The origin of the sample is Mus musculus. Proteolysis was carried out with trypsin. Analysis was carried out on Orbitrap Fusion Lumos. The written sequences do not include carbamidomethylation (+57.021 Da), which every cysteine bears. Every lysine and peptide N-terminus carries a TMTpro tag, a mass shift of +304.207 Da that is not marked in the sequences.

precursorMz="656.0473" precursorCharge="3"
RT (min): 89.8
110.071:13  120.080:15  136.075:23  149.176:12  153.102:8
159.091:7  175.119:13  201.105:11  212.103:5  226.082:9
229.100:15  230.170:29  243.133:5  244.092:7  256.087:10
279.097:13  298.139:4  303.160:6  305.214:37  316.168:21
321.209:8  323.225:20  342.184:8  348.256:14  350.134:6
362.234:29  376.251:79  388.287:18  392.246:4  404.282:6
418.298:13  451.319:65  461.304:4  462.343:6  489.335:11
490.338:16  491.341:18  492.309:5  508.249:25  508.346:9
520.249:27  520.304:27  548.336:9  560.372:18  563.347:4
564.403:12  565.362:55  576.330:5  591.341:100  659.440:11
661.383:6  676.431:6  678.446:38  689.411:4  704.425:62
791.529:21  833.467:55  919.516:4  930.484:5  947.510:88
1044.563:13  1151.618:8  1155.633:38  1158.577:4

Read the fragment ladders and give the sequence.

With a charge of 3+, the precursor at m/z 656.0473 amounts to 1965.120 Da as a neutral molecule.

y-ion ladder, read starting at the C-terminus, from H2O plus a proton (19.018):
y1 451.319: +432.301 = K(+304.21)
y2 565.362: +114.043 = N
y3 678.446: +113.084 = L/I
y4 791.529: +113.083 = L/I
The gap from the last y ion to the whole peptide (MH+) is 1174.60, which corresponds to an unread stretch

With a proton (1.007) as the starting point, the b ladder from the N-terminus reads:
b1 392.246: +391.239 = S with the terminal +304.21
b 520.304: +128.058 = maybe Q, or A + G; order not shown
b 591.341: +71.037 = A
b 704.425: +113.084 = L/I
b 833.467: +129.042 = E
b 947.510: +114.043 = N
b 1044.563: +97.053 = P

Across the two ladders, b 1044.563 to the complement of y 791.529: 131.04 = M

Combined: S[gap 128.058]ALENPMLLNK. These steps give only the mass of each gap. L is written for L/I.

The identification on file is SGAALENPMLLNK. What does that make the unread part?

GA weighs 128.059, for the gap of 128.058.
Total: 1965.121 Da calculated, 1965.120 Da from the precursor.

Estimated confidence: confident, 99%
Peak identities: internal-PM-CO 201.105; internal-NP 212.103; internal-EN-H2O 226.082; internal-PM 229.100; internal-LE 243.133; internal-EN 244.092; cleaved tag 305.214; internal-PML 342.184; b1 392.246; y1 451.319; a3 492.309; b3 520.304; y2-NH3 548.336; a4 563.347; y2 565.362; b4 591.341; a5 676.431; y3 678.446; b5 704.425; y4 791.529; b6 833.467; a7 919.516; b7-NH3 930.484; b7 947.510; b8 1044.563; b9-NH3 1158.577